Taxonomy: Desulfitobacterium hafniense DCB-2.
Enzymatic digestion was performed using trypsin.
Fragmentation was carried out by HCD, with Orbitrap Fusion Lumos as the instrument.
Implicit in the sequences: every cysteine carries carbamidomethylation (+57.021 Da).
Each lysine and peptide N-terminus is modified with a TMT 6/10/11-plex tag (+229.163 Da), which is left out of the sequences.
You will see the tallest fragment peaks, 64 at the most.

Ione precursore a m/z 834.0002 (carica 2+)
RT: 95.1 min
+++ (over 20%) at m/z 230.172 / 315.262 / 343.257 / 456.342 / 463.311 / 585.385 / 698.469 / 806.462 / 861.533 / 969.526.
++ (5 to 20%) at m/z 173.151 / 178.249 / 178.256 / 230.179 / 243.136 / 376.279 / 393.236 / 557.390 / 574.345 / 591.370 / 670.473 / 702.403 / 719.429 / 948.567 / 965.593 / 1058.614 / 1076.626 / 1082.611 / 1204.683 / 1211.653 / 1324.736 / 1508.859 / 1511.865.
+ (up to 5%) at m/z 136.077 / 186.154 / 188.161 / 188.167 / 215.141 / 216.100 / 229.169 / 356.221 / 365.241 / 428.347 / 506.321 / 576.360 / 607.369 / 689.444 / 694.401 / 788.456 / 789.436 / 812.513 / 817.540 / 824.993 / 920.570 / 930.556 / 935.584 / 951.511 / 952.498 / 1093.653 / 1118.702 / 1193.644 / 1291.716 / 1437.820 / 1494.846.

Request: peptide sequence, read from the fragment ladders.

The neutral mass of the precursor (m/z 834.0002, 2+) is 1665.986 Da.

y ions, from the C-terminus, starting at water plus a proton (19.018):
y1 376.279: +357.261 = K(+229.16)
y2 463.311: +87.032 = S
y3 591.370: +128.059 = Q
y4 719.429: +128.059 = Q
y5 806.462: +87.033 = S
y6 969.526: +163.064 = Y
y7 1082.611: +113.085 = L/I
y8 1211.653: +129.042 = E
y9 1324.736: +113.083 = L/I
From the final y ion to the full peptide (MH+): 342.26 = L/I with the terminal +229.16

With a proton (1.007) as the starting point, the b ladder from the N-terminus reads:
b1 343.257: +342.250 = L/I with the terminal +229.16
b2 456.342: +113.085 = L/I
b3 585.385: +129.043 = E
b4 698.469: +113.084 = L/I
b5 861.533: +163.064 = Y
b6 948.567: +87.034 = S
b7 1076.626: +128.059 = Q
b8 1204.683: +128.057 = Q
b9 1291.716: +87.033 = S
From the final b ion to the whole peptide (MH+ minus water): 357.27 = K(+229.16)

LLELYSQQSK, calculated mass 1665.971 Da, is the peptide that was matched. Telling L from I takes more than these masses.

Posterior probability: 0.99
Peaks accounted for:
* 230.172 = whole tag
* 585.385 = b3
* 343.257 = b1
* 698.469 = b4
* 456.342 = b2
* 806.462 = y5
* 315.262 = a1
* 463.311 = y2
* 969.526 = y6
* 861.533 = b5
* 376.279 = y1
* 591.370 = y3
* 1082.611 = y7
* 1324.736 = y9
* 557.390 = a3
* 1211.653 = y8
* 1076.626 = b7
* 719.429 = y4
* 948.567 = b6
* 243.136 = internal-LE
* 670.473 = a4
* 702.403 = y4-NH3
* 1058.614 = b7-H2O
* 574.345 = y3-NH3
* 1204.683 = b8
* 428.347 = a2
* 1291.716 = b9
* 824.993 = parent-H2O 2+
* 930.556 = b6-H2O
* 215.141 = internal-LE-CO
* 789.436 = y5-NH3
* 920.570 = a6
* 136.077 = imm(Y)
* 952.498 = y6-NH3
* 356.221 = internal-LEL
* 788.456 = y5-H2O
* 951.511 = y6-H2O
* 1193.644 = y8-H2O
* 216.100 = internal-SQ